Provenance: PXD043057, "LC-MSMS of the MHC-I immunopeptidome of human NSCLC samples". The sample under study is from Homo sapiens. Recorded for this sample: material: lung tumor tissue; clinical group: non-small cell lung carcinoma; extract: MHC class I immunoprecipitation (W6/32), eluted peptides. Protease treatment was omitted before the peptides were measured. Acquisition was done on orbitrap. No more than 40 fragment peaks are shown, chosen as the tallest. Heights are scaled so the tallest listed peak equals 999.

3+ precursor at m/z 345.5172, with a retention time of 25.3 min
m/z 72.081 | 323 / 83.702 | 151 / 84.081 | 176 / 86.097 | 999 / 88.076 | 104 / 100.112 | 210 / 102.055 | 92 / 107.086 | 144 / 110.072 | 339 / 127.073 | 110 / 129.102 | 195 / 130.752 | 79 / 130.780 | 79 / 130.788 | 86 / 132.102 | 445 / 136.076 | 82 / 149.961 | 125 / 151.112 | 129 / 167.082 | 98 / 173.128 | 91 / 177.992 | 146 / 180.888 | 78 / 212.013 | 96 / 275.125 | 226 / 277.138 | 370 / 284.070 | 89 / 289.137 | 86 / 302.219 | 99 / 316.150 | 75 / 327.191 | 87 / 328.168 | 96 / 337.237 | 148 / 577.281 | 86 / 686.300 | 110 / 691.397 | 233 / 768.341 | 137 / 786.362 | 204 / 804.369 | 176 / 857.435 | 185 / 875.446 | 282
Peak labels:
| m/z | ion |
|---|---|
| 72.08 | Imm-V |
| 84.08 | Imm-K-NH3 |
| 86.10 | Imm-L/I |
| 102.06 | Imm-E |
| 110.07 | Imm-H |
| 132.10 | y1 |
| 275.13 | b2 |
| 686.30 | b6-NH3 |
| 786.36 | b7-H2O |
| 804.37 | b7 |
Suggested sequence: HHGENKTVL (0.90)
Mods: none
Elemental formula: C44H71N15O14
Precursor error: -0.7 ppm
Intensity explained: 44%
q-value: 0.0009
Taxon: Homo sapiens
Precursor neutral mass: 1033.530 Da
Residues the ladder does not order: G3-T7